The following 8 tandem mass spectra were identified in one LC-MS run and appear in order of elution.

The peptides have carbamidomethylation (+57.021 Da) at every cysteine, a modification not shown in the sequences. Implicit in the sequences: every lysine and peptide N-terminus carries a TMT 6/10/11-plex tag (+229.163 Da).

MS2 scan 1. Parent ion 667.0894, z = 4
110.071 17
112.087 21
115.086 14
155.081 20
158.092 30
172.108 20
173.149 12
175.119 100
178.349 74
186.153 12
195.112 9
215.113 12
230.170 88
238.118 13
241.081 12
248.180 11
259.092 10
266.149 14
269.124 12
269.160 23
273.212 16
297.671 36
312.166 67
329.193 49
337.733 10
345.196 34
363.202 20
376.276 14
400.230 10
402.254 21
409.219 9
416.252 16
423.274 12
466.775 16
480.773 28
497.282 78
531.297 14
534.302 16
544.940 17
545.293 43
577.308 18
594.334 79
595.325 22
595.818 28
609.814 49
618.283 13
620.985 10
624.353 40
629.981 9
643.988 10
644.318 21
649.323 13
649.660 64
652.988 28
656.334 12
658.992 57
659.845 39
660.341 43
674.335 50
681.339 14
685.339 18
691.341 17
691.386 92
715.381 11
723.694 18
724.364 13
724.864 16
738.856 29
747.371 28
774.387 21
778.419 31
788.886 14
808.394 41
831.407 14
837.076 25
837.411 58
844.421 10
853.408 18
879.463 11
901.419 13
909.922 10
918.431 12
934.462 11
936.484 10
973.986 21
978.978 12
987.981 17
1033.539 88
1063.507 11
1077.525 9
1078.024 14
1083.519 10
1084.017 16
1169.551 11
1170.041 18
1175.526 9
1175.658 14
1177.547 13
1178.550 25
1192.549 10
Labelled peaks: 175.119 (y1), 329.193 (y3), 400.230 (y4), 497.282 (y5), 594.334 (y6), 297.671 (y6++), 691.386 (y7), 778.419 (y8), 879.463 (y9), 936.484 (y10), 1033.539 (y11), 595.325 (y12++), 659.845 (y13++), 724.364 (y14++), 788.886 (y15++), 853.408 (y16++), 774.387 (y19+++), 345.196 (b1), 416.252 (b3++), 480.773 (b4++), 545.293 (b5++), 609.814 (b6++), 674.335 (b7++), 738.856 (b8++), 544.940 (b9+++), 629.981 (b12+++), 987.981 (b13++), 658.992 (b13+++), 691.341 (b14+++), 723.694 (b15+++), 158.092 (y1-NH3), 215.113 (y2-NH3), 312.166 (y3-NH3), 577.308 (y6-NH3), 808.394 (b9-NH3++), 978.978 (b13-H2O++), 155.081 (internal PG), 195.112 (internal PP), 241.081 (internal EE-H2O), 259.092 (internal EE), 266.149 (internal PPA), 363.202 (internal PPPA), 112.087 (imm. R-NH3), 230.170 (intact tag), 660.341 (y13++ M+1), 724.864 (y14++ M+1)
Call: DKEEEEEERPGTSPPPAPGR
Est. probability: 99%
Competing matches: none found
Precursor error: -4.2 ppm
Species: Homo sapiens

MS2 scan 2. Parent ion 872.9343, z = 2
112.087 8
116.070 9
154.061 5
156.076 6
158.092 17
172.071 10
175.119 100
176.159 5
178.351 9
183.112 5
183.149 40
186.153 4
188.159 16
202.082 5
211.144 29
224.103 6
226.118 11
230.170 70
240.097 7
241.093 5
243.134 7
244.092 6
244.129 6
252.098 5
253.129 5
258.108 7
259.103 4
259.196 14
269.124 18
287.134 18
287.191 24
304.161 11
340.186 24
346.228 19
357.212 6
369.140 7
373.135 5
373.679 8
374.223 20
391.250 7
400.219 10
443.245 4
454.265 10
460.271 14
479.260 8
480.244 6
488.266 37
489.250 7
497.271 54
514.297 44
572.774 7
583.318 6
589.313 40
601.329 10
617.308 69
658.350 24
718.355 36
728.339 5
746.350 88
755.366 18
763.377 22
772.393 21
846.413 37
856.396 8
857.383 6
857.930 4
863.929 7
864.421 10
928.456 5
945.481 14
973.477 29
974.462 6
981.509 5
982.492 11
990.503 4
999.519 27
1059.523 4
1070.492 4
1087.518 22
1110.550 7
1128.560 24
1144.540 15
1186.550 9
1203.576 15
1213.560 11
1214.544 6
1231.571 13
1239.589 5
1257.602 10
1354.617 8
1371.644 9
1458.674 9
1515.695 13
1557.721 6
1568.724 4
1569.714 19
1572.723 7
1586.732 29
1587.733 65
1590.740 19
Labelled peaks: 175.119 (y1), 304.161 (y2), 514.297 (y4), 601.329 (y5), 658.350 (y6), 772.393 (y7), 999.519 (y9), 1128.560 (y10), 1257.602 (y11), 1371.644 (y12), 1458.674 (y13), 287.191 (b1), 374.223 (b2), 488.266 (b3), 617.308 (b4), 746.350 (b5), 973.477 (b7), 1087.518 (b8), 1144.540 (b9), 1231.571 (b10), 158.092 (y1-NH3), 287.134 (y2-NH3), 400.219 (y3-NH3), 497.271 (y4-NH3), 583.318 (y5-H2O), 755.366 (y7-NH3), 981.509 (y9-H2O), 982.492 (y9-NH3), 1110.550 (y10-H2O), 1239.589 (y11-H2O), 1354.617 (y12-NH3), 728.339 (b5-H2O), 856.396 (b6-H2O), 857.383 (b6-NH3), 1070.492 (b8-NH3), 1213.560 (b10-H2O), 1214.544 (b10-NH3), 259.196 (a1), 346.228 (a2), 460.271 (a3), 589.313 (a4), 718.355 (a5), 945.481 (a7), 1059.523 (a8), 1203.576 (a10), 863.929 (precursor-H2O++), 864.421 (precursor-NH3++), 172.071 (internal NG), 183.149 (internal PL-CO), 202.082 (internal SN), 211.144 (internal PL), 240.097 (internal EQ-H2O), 241.093 (internal NGS-H2O), 243.134 (internal LE), 244.092 (internal NE), 258.108 (internal EQ), 259.103 (internal NGS), 340.186 (internal PLE), 373.135 (internal NEE), 112.087 (imm. R-NH3), 230.170 (intact tag)
Call: GSNEEQVNGSPLER
Est. probability: 99%
Competing matches: none found
Precursor error: -2.9 ppm
Species: Homo sapiens

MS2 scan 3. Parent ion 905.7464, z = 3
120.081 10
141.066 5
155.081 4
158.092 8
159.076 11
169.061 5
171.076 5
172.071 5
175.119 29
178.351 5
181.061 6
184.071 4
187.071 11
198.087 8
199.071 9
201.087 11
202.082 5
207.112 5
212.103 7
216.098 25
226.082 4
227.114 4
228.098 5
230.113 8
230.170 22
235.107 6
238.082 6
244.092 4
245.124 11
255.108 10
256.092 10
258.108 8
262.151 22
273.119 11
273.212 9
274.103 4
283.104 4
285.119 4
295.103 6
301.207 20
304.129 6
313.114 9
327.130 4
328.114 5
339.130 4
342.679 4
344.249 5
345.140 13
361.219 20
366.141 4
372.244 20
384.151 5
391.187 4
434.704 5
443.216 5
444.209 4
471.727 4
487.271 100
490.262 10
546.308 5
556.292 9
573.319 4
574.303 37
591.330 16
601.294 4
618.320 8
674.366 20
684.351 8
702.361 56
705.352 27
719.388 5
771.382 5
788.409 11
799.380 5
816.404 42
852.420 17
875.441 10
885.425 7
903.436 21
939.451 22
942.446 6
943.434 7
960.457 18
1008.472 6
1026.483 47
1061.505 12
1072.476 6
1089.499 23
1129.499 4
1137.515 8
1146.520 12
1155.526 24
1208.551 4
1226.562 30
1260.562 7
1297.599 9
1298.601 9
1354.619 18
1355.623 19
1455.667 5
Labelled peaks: 175.119 (y1), 262.151 (y2), 361.219 (y3), 490.262 (y4), 618.320 (y5), 705.352 (y6), 852.420 (y7), 939.451 (y8), 1026.483 (y9), 1155.526 (y10), 1226.562 (y11), 1297.599 (y12), 1354.619 (y13), 1455.667 (y14), 301.207 (b1), 372.244 (b2), 487.271 (b3), 574.303 (b4), 702.361 (b5), 816.404 (b6), 903.436 (b7), 960.457 (b8), 1089.499 (b9), 1146.520 (b10), 1260.562 (b11), 158.092 (y1-NH3), 245.124 (y2-NH3), 601.294 (y5-NH3), 1008.472 (y9-H2O), 1137.515 (y10-H2O), 1208.551 (y11-H2O), 556.292 (b4-H2O), 684.351 (b5-H2O), 799.380 (b6-NH3), 885.425 (b7-H2O), 942.446 (b8-H2O), 943.434 (b8-NH3), 1072.476 (b9-NH3), 1129.499 (b10-NH3), 273.212 (a1), 344.249 (a2), 546.308 (a4), 674.366 (a5), 788.409 (a6), 875.441 (a7), 1061.505 (a9), 141.066 (internal TG-H2O), 159.076 (internal TG), 172.071 (internal GN), 184.071 (internal NS-H2O), 187.071 (internal AD), 198.087 (internal SQ-H2O), 201.087 (internal AE), 202.082 (internal NS), 207.112 (internal SF-CO), 212.103 (internal TGA-H2O), 216.098 (internal SQ), 226.082 (internal GEG-H2O), 230.113 (internal TGA), 235.107 (internal SF), 244.092 (internal GEG), 255.108 (internal GNT-H2O), 256.092 (internal ADS-H2O), 258.108 (internal QE), 273.119 (internal GNT), 274.103 (internal ADS), 327.130 (internal SQE-H2O), 345.140 (internal SQE), 444.209 (internal SQEV), 120.081 (imm. F), 230.170 (intact tag), 1298.601 (y12 M+1), 1355.623 (y13 M+1)
Call: AADSQNSGEGNTGAAESSFSQEVSR
Est. probability: 99%
Competing matches: none found
Precursor error: -1.7 ppm
Species: Homo sapiens

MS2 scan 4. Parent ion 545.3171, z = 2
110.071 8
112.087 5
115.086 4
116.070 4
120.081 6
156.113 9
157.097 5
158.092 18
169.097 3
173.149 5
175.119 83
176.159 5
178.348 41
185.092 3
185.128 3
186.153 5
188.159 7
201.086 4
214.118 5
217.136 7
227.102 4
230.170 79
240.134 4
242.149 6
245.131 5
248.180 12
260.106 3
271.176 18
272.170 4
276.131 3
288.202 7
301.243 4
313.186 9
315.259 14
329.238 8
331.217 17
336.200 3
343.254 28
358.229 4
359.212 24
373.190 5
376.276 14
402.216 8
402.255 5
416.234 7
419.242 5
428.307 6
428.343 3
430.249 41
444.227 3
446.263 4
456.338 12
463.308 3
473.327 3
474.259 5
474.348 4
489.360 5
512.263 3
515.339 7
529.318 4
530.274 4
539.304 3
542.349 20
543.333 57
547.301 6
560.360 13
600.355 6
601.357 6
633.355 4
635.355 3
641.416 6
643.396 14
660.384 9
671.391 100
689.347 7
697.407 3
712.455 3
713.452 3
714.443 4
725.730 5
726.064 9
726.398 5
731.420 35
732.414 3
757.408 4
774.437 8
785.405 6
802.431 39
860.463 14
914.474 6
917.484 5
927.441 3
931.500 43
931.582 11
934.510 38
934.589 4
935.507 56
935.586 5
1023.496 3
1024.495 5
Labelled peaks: 175.119 (y1), 288.202 (y2), 419.242 (y3), 547.301 (y4), 660.384 (y5), 731.420 (y6), 359.212 (b1), 430.249 (b2), 543.333 (b3), 671.391 (b4), 802.431 (b5), 158.092 (y1-NH3), 271.176 (y2-NH3), 402.216 (y3-NH3), 530.274 (y4-NH3), 785.405 (b5-NH3), 331.217 (a1), 402.255 (a2), 515.339 (a3), 643.396 (a4), 774.437 (a5), 185.128 (internal AL), 217.136 (internal ML-CO), 242.149 (internal LQ), 245.131 (internal ML), 260.106 (internal QM), 313.186 (internal ALQ), 373.190 (internal LQM), 444.227 (internal ALQM), 112.087 (imm. R-NH3), 230.170 (intact tag)
Call: EALQMLR
Est. probability: 99%
Competing matches: none found
Precursor error: -1.7 ppm

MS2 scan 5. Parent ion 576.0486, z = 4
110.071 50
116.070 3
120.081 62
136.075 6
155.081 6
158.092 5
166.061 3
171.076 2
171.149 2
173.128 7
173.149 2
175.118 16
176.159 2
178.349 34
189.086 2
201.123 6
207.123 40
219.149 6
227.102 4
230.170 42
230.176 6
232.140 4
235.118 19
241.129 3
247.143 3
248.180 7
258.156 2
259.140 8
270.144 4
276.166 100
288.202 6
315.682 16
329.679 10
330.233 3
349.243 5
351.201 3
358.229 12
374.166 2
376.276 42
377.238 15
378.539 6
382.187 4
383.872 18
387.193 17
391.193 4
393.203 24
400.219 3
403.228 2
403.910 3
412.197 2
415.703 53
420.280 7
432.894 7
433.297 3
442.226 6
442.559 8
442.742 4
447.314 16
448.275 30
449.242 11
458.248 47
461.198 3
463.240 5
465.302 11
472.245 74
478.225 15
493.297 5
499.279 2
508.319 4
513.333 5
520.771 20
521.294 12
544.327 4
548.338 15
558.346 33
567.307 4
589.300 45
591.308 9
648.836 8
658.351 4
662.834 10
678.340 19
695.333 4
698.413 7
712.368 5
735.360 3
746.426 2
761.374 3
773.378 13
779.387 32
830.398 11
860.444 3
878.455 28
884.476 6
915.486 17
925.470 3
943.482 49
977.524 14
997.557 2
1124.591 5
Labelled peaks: 175.118 (y1), 276.166 (y2), 391.193 (y3), 478.225 (y4), 591.308 (y5), 678.340 (y6), 779.387 (y7), 878.455 (y8), 977.524 (y9), 1124.591 (y10), 358.229 (b1), 521.294 (b2), 658.351 (b3), 329.679 (b3++), 773.378 (b4), 387.193 (b4++), 830.398 (b5), 415.703 (b5++), 943.482 (b6), 472.245 (b6++), 520.771 (b7++), 589.300 (b8++), 393.203 (b8+++), 662.834 (b9++), 442.226 (b9+++), 712.368 (b10++), 158.092 (y1-NH3), 258.156 (y2-H2O), 259.140 (y2-NH3), 374.166 (y3-NH3), 461.198 (y4-NH3), 761.374 (y7-H2O), 860.444 (y8-H2O), 925.470 (b6-H2O), 463.240 (b6-H2O++), 330.233 (a1), 493.297 (a2), 915.486 (a6), 171.076 (internal TS-H2O), 173.128 (internal VT-CO), 189.086 (internal TS), 201.123 (internal VT), 207.123 (internal PH-CO), 219.149 (internal FV-CO), 235.118 (internal PH), 247.143 (internal FV), 382.187 (internal PHF), 110.071 (imm. H), 120.081 (imm. F), 136.075 (imm. Y), 230.170 (intact tag), 442.559 (b9+++ M+1)
Call: QYHDGLPHFVVTSISDTR
Est. probability: 99%
Competing matches: none found
Precursor error: -4.3 ppm
Species: Mus musculus

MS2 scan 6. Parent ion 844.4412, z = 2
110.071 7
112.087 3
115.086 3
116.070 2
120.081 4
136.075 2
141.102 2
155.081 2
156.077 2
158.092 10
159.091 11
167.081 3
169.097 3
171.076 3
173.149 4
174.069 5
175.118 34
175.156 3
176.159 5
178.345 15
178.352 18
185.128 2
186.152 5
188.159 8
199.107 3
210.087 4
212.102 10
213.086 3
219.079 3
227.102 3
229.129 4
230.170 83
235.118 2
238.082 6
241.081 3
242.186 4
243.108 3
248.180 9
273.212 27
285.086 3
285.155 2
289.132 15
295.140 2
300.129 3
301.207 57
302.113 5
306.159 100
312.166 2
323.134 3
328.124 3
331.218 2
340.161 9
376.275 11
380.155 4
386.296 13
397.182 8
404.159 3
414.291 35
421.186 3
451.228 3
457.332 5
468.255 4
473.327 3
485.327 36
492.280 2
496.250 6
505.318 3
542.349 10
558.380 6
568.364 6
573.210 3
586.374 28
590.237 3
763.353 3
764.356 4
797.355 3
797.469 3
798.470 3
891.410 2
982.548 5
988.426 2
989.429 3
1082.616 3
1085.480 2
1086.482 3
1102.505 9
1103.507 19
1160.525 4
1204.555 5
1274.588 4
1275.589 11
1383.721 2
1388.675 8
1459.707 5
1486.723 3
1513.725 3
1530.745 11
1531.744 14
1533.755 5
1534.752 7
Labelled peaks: 175.118 (y1), 306.159 (y2), 421.186 (y3), 763.353 (y6), 891.410 (y7), 1102.505 (y9), 1274.588 (y11), 301.207 (b1), 414.291 (b2), 485.327 (b3), 586.374 (b4), 797.469 (b6), 982.548 (b8), 158.092 (y1-NH3), 289.132 (y2-NH3), 404.159 (y3-NH3), 590.237 (y4-NH3), 988.426 (y8-NH3), 1085.480 (y9-NH3), 568.364 (b4-H2O), 273.212 (a1), 386.296 (a2), 457.332 (a3), 558.380 (a4), 185.128 (internal IA), 199.107 (internal TP), 212.102 (internal PN), 243.108 (internal NQ), 285.155 (internal QGV), 300.129 (internal NQG), 302.113 (internal WD), 340.161 (internal PNQ), 397.182 (internal PNQG), 496.250 (internal PNQGV), 112.087 (imm. R-NH3), 159.091 (imm. W), 230.170 (intact tag), 989.429 (y8-NH3 M+1)
Call: AIATPNQGVWDMR
Est. probability: 99%
Competing matches: none found
Precursor error: -2.1 ppm

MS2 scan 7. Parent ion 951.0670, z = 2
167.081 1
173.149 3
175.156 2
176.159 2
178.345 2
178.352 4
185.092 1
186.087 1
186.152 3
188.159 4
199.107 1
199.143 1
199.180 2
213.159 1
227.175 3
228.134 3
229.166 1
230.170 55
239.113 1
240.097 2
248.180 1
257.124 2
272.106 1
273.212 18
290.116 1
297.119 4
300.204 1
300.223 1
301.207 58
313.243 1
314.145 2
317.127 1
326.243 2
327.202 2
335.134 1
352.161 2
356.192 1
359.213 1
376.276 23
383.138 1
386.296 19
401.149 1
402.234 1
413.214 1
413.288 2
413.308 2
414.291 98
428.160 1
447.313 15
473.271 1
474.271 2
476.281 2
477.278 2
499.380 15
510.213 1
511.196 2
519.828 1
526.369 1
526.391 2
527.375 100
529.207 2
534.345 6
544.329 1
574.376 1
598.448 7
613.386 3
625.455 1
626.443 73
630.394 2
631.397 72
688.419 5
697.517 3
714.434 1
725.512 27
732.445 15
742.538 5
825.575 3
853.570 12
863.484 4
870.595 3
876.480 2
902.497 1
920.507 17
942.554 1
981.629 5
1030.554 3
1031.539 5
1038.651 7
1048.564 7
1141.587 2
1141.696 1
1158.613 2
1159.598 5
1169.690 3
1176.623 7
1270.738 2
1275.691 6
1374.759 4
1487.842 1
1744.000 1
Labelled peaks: 376.276 (y1), 447.313 (y2), 534.345 (y3), 631.397 (y4), 732.445 (y5), 863.484 (y6), 920.507 (y7), 1048.564 (y8), 1176.623 (y9), 1275.691 (y10), 1374.759 (y11), 1487.842 (y12), 301.207 (b1), 414.291 (b2), 527.375 (b3), 626.443 (b4), 725.512 (b5), 853.570 (b6), 981.629 (b7), 1038.651 (b8), 1169.690 (b9), 1270.738 (b10), 613.386 (y4-H2O), 714.434 (y5-H2O), 902.497 (y7-H2O), 1030.554 (y8-H2O), 1031.539 (y8-NH3), 1158.613 (y9-H2O), 1159.598 (y9-NH3), 273.212 (a1), 386.296 (a2), 499.380 (a3), 598.448 (a4), 697.517 (a5), 825.575 (a6), 1141.696 (a9), 942.554 (precursor-NH3++), 167.081 (internal PS-H2O), 185.092 (internal PS), 186.087 (internal QG), 199.107 (internal TP), 199.143 (internal VV), 199.180 (internal LI-CO), 213.159 (internal IV), 227.175 (internal LI), 228.134 (internal VQ), 257.124 (internal QQ), 272.106 (internal GMT-H2O), 290.116 (internal GMT), 314.145 (internal QQG), 317.127 (internal QGM), 326.243 (internal LIV), 327.202 (internal VVQ), 356.192 (internal VQQ), 413.214 (internal VQQG), 230.170 (intact tag)
Call: ALIVVQQGMTPSAK
Est. probability: 99%
Competing matches: none found
Precursor error: -1.4 ppm

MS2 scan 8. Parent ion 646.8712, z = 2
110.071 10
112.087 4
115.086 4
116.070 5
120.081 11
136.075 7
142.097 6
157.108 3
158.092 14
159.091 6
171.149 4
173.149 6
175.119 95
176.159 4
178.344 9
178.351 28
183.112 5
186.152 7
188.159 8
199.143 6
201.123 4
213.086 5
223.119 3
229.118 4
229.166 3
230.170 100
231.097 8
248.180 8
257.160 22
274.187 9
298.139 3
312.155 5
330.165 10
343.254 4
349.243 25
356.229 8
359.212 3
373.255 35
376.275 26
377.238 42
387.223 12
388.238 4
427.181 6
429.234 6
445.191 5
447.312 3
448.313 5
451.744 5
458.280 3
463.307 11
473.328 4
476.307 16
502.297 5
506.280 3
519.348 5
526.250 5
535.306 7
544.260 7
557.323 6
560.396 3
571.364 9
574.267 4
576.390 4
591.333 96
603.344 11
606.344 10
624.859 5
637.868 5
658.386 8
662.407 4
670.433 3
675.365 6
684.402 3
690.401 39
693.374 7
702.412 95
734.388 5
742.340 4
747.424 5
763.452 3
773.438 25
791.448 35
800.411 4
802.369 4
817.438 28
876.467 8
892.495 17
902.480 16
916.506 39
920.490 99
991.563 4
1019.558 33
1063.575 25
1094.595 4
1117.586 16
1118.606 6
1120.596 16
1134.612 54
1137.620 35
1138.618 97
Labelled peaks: 175.119 (y1), 274.187 (y2), 373.255 (y3), 502.297 (y4), 603.344 (y5), 702.412 (y6), 817.438 (y7), 916.506 (y8), 377.238 (b1), 476.307 (b2), 591.333 (b3), 690.401 (b4), 791.448 (b5), 920.490 (b6), 1019.558 (b7), 157.108 (y1-H2O), 158.092 (y1-NH3), 257.160 (y2-NH3), 356.229 (y3-NH3), 684.402 (y6-H2O), 800.411 (y7-NH3), 773.438 (b5-H2O), 902.480 (b6-H2O), 349.243 (a1), 448.313 (a2), 662.407 (a4), 763.452 (a5), 892.495 (a6), 991.563 (a7), 637.868 (precursor-H2O++), 171.149 (internal VV-CO), 183.112 (internal VT-H2O), 199.143 (internal VV), 201.123 (internal VT), 213.086 (internal TE-H2O), 229.118 (internal EV), 231.097 (internal TE), 312.155 (internal VTE-H2O), 330.165 (internal VTE), 429.234 (internal VTEV), 445.191 (internal DVTE), 112.087 (imm. R-NH3), 120.081 (imm. F), 230.170 (intact tag)
Call: FVDVTEVVR
Est. probability: 99%
Competing matches: none found
Precursor error: -4.7 ppm

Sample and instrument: The study covers Homo sapiens and Mus musculus. Experimental condition: material: patient-derived xenograft tumor; clinical group: ER-positive breast cancer; fraction: 04. Digested with trypsin. Spectra were acquired by HCD fragmentation; the instrument was LTQ Orbitrap.